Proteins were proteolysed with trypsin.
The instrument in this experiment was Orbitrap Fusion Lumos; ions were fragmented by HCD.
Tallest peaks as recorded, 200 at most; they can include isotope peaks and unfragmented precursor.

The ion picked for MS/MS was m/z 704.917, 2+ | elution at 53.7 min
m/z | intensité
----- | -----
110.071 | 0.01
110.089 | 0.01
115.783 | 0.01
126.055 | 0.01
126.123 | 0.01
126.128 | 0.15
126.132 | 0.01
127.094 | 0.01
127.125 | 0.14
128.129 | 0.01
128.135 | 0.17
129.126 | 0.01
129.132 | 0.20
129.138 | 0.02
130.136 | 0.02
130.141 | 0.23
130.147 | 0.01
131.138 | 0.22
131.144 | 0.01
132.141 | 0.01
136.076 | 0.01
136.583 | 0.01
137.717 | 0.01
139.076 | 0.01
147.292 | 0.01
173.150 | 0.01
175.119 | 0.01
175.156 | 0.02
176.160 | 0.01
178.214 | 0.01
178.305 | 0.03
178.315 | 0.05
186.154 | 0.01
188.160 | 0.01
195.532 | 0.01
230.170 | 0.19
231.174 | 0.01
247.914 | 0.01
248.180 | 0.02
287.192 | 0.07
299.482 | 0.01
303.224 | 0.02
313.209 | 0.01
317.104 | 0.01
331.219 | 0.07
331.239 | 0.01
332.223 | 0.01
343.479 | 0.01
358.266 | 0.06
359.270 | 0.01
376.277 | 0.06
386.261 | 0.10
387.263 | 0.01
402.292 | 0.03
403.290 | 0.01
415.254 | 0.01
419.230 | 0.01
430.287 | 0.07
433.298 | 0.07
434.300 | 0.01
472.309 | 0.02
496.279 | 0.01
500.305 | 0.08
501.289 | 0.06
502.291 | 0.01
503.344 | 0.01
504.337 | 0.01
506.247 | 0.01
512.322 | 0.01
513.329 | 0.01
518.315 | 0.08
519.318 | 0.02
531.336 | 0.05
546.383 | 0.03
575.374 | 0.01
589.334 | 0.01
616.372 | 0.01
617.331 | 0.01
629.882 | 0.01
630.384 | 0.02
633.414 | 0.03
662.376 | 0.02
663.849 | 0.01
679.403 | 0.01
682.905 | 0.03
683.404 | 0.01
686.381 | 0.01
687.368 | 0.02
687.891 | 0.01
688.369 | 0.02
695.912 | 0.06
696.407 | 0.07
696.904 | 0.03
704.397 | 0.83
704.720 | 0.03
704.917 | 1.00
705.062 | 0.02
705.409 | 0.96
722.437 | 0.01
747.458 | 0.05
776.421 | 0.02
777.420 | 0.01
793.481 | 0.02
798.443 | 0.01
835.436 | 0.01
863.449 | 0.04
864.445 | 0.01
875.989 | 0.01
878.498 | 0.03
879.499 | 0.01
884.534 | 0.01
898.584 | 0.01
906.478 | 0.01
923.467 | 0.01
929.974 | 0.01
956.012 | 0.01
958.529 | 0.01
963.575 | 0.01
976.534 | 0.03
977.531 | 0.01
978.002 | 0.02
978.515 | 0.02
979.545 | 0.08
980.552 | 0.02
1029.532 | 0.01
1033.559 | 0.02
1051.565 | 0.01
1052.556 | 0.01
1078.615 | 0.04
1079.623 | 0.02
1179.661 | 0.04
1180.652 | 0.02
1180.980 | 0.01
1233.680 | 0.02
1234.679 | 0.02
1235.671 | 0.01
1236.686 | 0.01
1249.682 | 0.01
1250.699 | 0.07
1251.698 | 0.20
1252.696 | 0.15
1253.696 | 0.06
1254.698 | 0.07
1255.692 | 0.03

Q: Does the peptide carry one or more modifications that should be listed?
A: Yes. Modification entry: a TMT 6/10/11-plex tag on the N-terminus and a TMT 6/10/11-plex tag on K9.

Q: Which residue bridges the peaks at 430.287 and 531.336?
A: Between the peaks lies a gap of 101.049, matching threonine (T), for which the residue mass is 101.048.

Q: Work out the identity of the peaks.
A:
mz,ion
126.12,reporter
126.13,reporter
126.13,reporter
127.13,reporter
128.13,reporter
128.14,reporter
129.13,reporter
129.13,reporter
129.14,reporter
130.14,reporter
130.14,reporter
130.15,reporter
131.14,reporter
131.14,reporter
132.14,reporter iso1
230.17,whole tag
231.17,whole tag iso1
303.22,a(1)
331.22,b(1)
332.22,b(1) iso1
358.27,y(1)-H2O
359.27,y(1)-H2O iso1
376.28,y(1)
402.29,a(2)
430.29,b(2)
433.30,y(2)
434.30,y(2) iso1
503.34,a(3)
531.34,b(3)
546.38,y(3)
633.41,y(4)
662.38,b(4)
695.91,precursor-H2O(2+)
696.41,precursor-NH3(2+)
696.90,precursor-NH3(2+) iso1
704.92,precursor(2+)
747.46,y(5)
776.42,b(5)
777.42,b(5) iso1
863.45,b(6)
864.45,b(6) iso1
878.50,y(6)
879.50,y(6) iso1
958.53,b(7)-H2O
976.53,b(7)
977.53,b(7) iso1
979.55,y(7)
980.55,y(7) iso1
1033.56,b(8)
1078.62,y(8)
1079.62,y(8) iso1

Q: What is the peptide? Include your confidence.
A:
1. [TMT6plex]-TVTMNSLGK[TMT6plex] [99%]

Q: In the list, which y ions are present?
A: y1, y2, y3, y4, y5, y6, y7 and y8.

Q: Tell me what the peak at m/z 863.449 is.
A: You are looking at b(6) at m/z 863.449, which corresponds to the first 6 residues (TVTMNS), charge 1+.

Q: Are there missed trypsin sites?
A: Zero.

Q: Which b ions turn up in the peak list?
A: b1, b2, b3, b4, b5, b6, b7 and b8.